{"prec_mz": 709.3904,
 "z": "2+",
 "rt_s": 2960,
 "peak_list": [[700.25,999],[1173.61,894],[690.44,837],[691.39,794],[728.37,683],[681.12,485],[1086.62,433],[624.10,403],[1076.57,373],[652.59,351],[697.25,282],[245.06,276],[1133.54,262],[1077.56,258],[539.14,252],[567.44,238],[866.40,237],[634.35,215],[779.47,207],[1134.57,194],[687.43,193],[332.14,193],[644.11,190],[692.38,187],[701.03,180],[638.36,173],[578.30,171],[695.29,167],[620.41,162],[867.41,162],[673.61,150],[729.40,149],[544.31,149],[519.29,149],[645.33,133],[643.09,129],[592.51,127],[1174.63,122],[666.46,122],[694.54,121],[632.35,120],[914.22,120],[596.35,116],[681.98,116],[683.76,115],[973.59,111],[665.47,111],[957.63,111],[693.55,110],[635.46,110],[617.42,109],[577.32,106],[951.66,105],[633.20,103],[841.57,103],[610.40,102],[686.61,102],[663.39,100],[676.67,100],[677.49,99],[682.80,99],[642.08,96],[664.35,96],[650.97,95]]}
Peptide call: YSVKVLPWLSPE
Confidence: high
Alternative assignments: none
PTMs: none; Elemental formula: C69H104N14O18; Calculated mass: 1416.7653 Da; Backbone bonds with an ion: 5 of 11; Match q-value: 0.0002; Neutral mass: 1416.766 Da; Cleavage: one end was not made by the enzyme; Residues whose order the peaks leave open: Y1-V5, P7-W8, P11-E12
Fragment assignments: y2 (245.06), y3 or b3-H2O (332.14), b5 (577.32), b6 (690.44), prec-H2O(2+) (700.25), y6 (728.37), y6 M+1 (729.40), y7 (841.57), b8 (973.59), b9 (1086.62), b10 (1173.61), b10 M+1 (1174.63)

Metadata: Experimental condition: run type: standard; material: synthetic tryptic peptide pool. Instrument = Orbitrap Fusion ETD; fragmentation = CID. Fragment masses are of low resolution, good to about 0.5 m/z. These are synthetic peptides, not a digest.